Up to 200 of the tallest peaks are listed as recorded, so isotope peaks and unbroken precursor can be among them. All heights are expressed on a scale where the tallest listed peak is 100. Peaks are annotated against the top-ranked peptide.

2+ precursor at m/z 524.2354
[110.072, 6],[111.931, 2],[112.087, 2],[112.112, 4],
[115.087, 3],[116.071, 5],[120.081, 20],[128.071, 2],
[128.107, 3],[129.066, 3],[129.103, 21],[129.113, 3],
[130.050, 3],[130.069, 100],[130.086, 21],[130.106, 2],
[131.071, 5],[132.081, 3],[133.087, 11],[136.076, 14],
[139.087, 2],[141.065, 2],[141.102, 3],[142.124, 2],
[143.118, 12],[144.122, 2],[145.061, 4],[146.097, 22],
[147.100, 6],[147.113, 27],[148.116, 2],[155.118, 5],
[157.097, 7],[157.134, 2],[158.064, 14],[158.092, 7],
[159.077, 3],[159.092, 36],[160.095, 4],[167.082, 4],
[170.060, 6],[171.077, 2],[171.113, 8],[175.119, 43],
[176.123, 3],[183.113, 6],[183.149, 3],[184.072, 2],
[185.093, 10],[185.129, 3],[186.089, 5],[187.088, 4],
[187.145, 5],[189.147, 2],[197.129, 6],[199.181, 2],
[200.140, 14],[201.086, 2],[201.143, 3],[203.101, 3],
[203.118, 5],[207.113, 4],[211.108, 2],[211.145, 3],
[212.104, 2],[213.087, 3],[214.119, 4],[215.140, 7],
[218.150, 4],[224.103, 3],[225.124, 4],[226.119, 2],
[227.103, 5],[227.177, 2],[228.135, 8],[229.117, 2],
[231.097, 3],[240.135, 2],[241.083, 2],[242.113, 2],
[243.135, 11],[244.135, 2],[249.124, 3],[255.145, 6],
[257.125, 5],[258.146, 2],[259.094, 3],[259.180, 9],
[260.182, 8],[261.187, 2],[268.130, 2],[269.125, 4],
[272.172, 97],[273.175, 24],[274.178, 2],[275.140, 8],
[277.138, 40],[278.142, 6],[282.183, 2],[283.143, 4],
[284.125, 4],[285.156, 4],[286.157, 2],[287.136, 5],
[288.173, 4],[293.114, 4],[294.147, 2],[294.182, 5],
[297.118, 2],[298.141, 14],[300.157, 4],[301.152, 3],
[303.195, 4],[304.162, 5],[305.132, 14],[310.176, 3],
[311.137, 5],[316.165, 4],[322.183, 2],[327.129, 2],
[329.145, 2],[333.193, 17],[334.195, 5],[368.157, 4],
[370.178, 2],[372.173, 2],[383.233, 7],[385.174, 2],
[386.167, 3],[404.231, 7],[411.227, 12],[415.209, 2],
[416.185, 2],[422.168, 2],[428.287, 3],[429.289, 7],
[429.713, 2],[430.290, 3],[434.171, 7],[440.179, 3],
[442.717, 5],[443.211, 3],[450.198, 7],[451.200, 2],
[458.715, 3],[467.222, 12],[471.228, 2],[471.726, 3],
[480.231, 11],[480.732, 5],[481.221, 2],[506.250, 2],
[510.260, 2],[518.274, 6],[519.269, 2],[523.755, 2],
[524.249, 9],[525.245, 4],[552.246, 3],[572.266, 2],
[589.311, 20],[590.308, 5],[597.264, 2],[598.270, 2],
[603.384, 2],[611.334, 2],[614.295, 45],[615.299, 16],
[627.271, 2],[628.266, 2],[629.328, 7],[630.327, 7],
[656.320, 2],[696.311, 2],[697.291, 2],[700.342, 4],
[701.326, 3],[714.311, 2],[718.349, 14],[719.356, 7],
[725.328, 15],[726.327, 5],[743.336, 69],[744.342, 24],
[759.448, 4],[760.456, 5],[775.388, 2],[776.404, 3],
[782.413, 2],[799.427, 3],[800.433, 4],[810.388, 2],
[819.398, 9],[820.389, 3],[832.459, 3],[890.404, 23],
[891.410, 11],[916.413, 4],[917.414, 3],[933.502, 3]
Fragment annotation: 175.119 y1, 304.162 y2, 467.222 y3, 614.295 y4, 743.336 y5, 372.173 y5(2+), 890.404 y6, 158.064 b1, 305.132 b2, 434.171 b3, 158.092 y1-NH3, 287.136 y2-NH3, 450.198 y3-NH3, 597.264 y4-NH3, 725.328 y5-H2O, 130.069 a1, 277.138 a2, 422.168 internal-EFY-H2O, 440.179 internal-EFY, 112.087 R-NH3 immonium, 120.081 F immonium, 129.113 R immonium, 136.076 Y immonium, 131.071 a1+i, 176.123 y1+i, 278.142 a2+i, 451.200 y3-NH3+i, 598.270 y4-NH3+i, 615.299 y4+i, 726.327 y5-H2O+i, 744.342 y5+i, 891.410 y6+i
Shortlist:
1. [Delta:H(2)C(2)]-MFEFYER: 85%
Monoisotopic mass: 1046.4532 Da
Mass error: +3.0 ppm
Cleavages seen: 6 of 6
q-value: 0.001
Protein: NADH dehydrogenase [ubiquinone] iron-sulfur protein 2, mitochondrial (NDUFS2, O75306)
Position in protein: 210-216
Protein's organism: Homo sapiens
Precursor neutral mass: 1046.456 Da
Order not fixed by the main ion series: none

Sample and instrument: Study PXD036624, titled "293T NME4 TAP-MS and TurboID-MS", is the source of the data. The analysed material came from Homo sapiens. Conditions of this sample: strain: HEK293T; material: cells; treatment: bait: NME4. Enzyme used for proteolysis: trypsin. The spectra come from Q Exactive HF, and fragmentation was by HCD.